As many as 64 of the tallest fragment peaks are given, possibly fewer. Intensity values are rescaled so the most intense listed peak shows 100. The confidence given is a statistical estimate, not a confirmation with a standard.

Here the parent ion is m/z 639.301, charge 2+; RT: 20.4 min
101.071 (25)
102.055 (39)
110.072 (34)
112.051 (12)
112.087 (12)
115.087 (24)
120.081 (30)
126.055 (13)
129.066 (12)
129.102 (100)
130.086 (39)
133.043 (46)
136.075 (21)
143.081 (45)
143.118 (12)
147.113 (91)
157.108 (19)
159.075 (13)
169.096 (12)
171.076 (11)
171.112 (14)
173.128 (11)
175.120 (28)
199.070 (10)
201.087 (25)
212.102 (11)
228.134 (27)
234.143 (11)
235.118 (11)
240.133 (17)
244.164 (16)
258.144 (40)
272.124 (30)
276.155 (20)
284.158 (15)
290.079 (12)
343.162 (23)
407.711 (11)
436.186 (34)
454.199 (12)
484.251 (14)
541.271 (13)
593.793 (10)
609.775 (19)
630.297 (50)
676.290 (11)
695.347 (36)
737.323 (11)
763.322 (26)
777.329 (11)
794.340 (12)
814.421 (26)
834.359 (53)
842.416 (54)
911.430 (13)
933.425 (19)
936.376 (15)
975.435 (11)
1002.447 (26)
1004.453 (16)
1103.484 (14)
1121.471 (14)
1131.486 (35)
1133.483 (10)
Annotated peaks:
* 102.055 = E immonium
* 112.087 = R-NH3 immonium
* 120.081 = F immonium
* 129.102 = y1-H2O
* 130.086 = y1-NH3
* 133.043 = C(cam) immonium
* 147.113 = y1
* 212.102 = int GPG
* 258.144 = y2-H2O
* 276.155 = y2
* 436.186 = y3
* 484.251 = b4
* 541.271 = b5
* 630.297 = prec-H2O(2+)
* 695.347 = b7
* 737.323 = y6
* 777.329 = y7-NH3
* 794.340 = y7
* 814.421 = a8
* 842.416 = b8
* 1002.447 = b9
* 1103.484 = y10-H2O
* 1131.486 = b10
Sequences that fit:
1) RPTEGPGFC[+57.0215]EK	99%
PTMs: carbamidomethylation on C9; Formula: C54H84N16O18S; Calculated mass: 1276.5870 Da; Matched intensity: 51%; Cleavages seen: 6 of 10; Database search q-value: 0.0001; Precursor neutral mass: 1276.587 Da

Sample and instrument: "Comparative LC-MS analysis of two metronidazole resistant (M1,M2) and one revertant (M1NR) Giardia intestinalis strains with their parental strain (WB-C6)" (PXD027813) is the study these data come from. Derived from Giardia lamblia ATCC 50803. The sample: material: trophozoite cells; medium: TYI-S-33; strain: WB-C6; genotype: parental, metronidazole sensitive. Proteolytic enzyme: trypsin. Instrument: Q Exactive Plus; fragmentation: HCD.